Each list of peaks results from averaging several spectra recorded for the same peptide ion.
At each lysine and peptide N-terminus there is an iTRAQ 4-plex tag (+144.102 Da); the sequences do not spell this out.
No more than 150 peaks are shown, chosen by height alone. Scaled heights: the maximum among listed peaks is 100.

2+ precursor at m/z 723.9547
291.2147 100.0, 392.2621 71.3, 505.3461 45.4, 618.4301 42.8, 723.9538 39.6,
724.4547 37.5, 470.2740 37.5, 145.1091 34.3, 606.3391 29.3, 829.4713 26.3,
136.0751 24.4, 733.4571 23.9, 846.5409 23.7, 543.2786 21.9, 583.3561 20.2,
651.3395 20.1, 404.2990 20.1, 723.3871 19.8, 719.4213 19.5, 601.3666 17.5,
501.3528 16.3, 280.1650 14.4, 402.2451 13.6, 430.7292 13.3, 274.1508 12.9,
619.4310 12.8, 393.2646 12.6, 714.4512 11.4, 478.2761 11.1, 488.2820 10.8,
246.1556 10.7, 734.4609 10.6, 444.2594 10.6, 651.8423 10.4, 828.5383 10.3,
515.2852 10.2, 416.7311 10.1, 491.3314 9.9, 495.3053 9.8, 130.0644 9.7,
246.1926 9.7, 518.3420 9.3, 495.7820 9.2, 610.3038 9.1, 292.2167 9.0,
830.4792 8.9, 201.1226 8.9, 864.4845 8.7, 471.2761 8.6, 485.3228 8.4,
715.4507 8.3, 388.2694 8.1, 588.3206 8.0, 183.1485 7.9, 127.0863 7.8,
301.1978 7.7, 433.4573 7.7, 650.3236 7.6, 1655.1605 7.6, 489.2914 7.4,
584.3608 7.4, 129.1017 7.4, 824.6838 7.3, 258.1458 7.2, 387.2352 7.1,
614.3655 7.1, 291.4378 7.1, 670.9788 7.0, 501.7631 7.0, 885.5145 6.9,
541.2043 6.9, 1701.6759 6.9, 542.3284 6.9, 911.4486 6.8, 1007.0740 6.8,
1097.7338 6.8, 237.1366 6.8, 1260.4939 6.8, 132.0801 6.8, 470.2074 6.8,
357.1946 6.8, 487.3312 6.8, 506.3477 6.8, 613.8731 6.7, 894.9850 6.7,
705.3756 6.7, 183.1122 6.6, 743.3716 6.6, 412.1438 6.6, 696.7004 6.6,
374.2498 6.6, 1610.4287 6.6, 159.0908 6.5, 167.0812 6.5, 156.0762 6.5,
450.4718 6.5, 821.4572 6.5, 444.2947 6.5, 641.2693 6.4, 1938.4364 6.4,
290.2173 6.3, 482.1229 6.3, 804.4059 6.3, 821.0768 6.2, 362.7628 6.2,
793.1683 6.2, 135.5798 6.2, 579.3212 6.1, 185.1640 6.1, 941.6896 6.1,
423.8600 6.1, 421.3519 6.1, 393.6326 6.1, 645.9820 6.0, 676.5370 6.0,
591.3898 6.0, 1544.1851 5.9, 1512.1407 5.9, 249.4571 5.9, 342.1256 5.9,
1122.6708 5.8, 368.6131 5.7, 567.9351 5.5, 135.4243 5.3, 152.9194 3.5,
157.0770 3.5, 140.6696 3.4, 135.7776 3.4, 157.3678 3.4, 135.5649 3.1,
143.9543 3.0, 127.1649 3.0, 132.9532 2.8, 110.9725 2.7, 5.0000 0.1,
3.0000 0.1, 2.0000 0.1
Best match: EITLLDILTK
Reliability: 0.99
Mods: only the fixed ones
Monoisotopic mass: 1445.8949 Da
Share of listed intensity explained: 45%
Peak labels: 291.21 [y1+], 392.26 [y2+], 505.35 [y3+], 618.43 [y4+], 723.95 [prec++], 724.45 [prec++ 13C], 470.27 [b3-H2O+], 145.11 [tag ion], 829.47 [b6+], 733.46 [y5+], 846.54 [y6+], 583.36 [b4-H2O+], 601.37 [b4+], 274.15 [b1+], 619.43 [y4+ 13C], 393.26 [y2+ 13C], 714.45 [b5+], 488.28 [b3+], 246.16 [a1+], 734.46 [y5+ 13C], 828.54 [y6-H2O+], 292.22 [y1+ 13C], 830.48 [b6+ 13C], 471.28 [b3-H2O+ 13C], 715.45 [b5+ 13C], 489.29 [b3+ 13C], 584.36 [b4-H2O+ 13C], 387.24 [b2+], 487.33 [y3-H2O+], 506.35 [y3+ 13C], 374.25 [y2-H2O+]

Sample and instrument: Biological source: Plasmodium falciparum. Peptide fragmentation: HCD.